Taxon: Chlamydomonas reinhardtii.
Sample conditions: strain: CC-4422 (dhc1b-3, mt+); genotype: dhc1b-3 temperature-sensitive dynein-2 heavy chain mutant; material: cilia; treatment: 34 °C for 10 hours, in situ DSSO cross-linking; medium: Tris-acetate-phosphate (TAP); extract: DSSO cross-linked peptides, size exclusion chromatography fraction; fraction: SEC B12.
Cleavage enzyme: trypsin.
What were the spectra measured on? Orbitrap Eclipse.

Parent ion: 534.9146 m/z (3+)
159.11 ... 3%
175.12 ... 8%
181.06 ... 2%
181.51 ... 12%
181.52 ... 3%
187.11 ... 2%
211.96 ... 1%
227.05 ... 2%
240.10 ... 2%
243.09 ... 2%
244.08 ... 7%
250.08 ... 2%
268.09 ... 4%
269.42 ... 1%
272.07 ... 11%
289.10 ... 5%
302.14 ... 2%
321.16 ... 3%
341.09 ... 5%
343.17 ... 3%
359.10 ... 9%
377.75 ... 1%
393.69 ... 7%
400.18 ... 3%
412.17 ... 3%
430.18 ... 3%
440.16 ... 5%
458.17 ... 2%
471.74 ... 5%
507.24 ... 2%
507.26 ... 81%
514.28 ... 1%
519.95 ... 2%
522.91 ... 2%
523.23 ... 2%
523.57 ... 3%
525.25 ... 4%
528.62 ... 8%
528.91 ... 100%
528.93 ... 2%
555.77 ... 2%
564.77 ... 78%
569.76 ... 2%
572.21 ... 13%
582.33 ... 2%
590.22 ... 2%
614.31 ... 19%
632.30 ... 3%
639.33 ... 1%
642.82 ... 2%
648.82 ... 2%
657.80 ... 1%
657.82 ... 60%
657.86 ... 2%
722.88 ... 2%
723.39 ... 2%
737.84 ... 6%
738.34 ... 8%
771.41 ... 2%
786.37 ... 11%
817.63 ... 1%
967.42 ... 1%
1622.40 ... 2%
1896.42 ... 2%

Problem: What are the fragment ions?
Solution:
159.11 int(SV-28)
175.12 y1
187.11 int(SV)
272.07 b2-17
289.10 b2
302.14 int(SVD)
343.17 int(DAR)
359.10 b3-17
393.69 y8(2+)
400.18 b7-18(2+)
458.17 b4-17
471.74 y9(2+)
507.26 y10(2+)
528.91 p-18(3+)
555.77 y11-18(2+)
564.77 y11(2+)
572.21 b5-18
590.22 b5
614.31 y12(2+)
632.30 y6
648.82 y13-18(2+)
657.82 y13(2+)
737.84 y14(2+)
738.34 y14(2+) iso1
786.37 y8

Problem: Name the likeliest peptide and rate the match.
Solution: QC[Carbamidomethyl]SVDARPGPGSSER (very strong)

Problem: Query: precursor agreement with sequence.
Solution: The expected m/z is 534.9145, making the error +0.2 ppm.

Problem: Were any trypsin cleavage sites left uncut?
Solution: No.

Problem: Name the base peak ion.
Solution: That peak, m/z 528.91, is p-18(3+): the whole peptide after loss of water.